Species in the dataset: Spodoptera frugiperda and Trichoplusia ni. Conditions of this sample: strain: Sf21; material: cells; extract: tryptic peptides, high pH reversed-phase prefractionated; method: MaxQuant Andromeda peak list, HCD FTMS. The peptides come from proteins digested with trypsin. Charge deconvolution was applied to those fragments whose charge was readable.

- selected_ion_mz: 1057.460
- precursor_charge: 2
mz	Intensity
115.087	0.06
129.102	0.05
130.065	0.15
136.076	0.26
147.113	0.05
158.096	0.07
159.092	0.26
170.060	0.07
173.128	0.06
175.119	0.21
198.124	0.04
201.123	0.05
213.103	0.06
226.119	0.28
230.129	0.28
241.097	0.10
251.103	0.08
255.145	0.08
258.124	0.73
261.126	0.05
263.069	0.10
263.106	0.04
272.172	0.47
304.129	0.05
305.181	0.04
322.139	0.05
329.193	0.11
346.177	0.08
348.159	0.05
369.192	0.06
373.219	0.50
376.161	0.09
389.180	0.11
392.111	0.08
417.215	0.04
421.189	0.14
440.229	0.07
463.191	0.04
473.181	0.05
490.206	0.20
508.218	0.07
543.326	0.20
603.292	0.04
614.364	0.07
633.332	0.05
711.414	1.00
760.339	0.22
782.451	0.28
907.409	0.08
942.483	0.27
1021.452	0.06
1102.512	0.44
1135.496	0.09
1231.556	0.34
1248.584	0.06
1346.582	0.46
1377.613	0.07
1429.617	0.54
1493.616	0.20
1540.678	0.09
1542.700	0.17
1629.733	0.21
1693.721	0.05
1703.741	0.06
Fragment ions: 175.119 y1, 272.172 y2, 373.219 y3, 543.326 y5, 614.364 y6, 711.414 y7, 782.451 y8, 942.483 y9, 1102.512 y10, 1231.556 y11, 1346.582 y12, 1493.616 y13, 1693.721 y15, 258.124 b2, 421.189 b3, 508.218 b4, 255.145 y2-NH3, 1429.617 y13-CH4SO, 1542.700 y14-CH4SO, 1629.733 y15-CH4SO, 490.206 b4-H2O, 603.292 b5-H2O, 230.129 a2, 173.128 int. SI-CO, 201.123 int. SI, 226.119 int. PAG, 251.103 int. YS, 261.126 int. IM[Oxidation], 263.069 int. M[Oxidation]D, 304.129 int. AYS-H2O, 322.139 int. AYS, 348.159 int. SIM[Oxidation], 392.111 int. M[Oxidation]DE, 463.191 int. SIM[Oxidation]D, 136.076 immonium Y, 159.092 immonium W
What it could be: {"WAYSIM[Oxidation]DEC[Carbamidomethyl]C[Carbamidomethyl]APAGITPR": "very high, 99%"}
Mods: oxidation on M6, carbamidomethylation on C9 and carbamidomethylation on C10; Calculated mass: 2112.9067 Da; Explained intensity: 80%